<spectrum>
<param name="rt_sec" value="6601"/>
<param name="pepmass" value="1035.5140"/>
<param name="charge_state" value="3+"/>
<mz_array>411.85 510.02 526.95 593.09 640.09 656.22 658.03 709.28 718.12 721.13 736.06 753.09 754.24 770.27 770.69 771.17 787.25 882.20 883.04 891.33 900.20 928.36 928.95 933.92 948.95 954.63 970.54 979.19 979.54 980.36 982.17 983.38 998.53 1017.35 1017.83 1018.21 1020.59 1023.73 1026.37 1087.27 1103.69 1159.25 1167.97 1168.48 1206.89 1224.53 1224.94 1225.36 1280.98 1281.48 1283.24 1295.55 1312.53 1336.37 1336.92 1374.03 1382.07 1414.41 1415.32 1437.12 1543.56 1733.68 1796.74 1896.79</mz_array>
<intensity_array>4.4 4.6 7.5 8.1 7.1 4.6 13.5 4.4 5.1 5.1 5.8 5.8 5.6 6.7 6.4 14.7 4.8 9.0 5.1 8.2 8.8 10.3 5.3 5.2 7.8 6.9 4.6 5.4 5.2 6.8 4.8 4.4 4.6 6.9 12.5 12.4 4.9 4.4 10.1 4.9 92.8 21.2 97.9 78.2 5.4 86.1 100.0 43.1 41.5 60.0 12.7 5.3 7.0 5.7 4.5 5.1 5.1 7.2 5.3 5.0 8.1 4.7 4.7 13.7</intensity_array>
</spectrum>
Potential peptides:
* DENGQLLEPIEEVVVDVDEEHSGVVVQK | highly likely
Modified residues: none; Measured neutral mass: 3103.520 Da
Fragment annotation: 721.13 is y13²⁺, 891.33 is y24-H2O³⁺, 933.92 is y17²⁺, 979.54 is b9-NH3, 998.53 is y18²⁺, 1103.69 is y20²⁺, 1159.25 is y21-H2O²⁺, 1167.97 is y21²⁺, 1224.94 is y22²⁺, 1281.48 is y23²⁺, 1336.37 is y24-H2O²⁺, 1374.03 is y25²⁺

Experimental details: Origin (species): Rhizobium cf. leguminosarum. Recorded for this sample: material: whole cell lysate; treatment: sulfoquinovose. Protease: trypsin. The peptide ions were fragmented by CID; the mass spectrometer was LTQ Orbitrap Elite. Fragment m/z values are accurate only to about 0.5.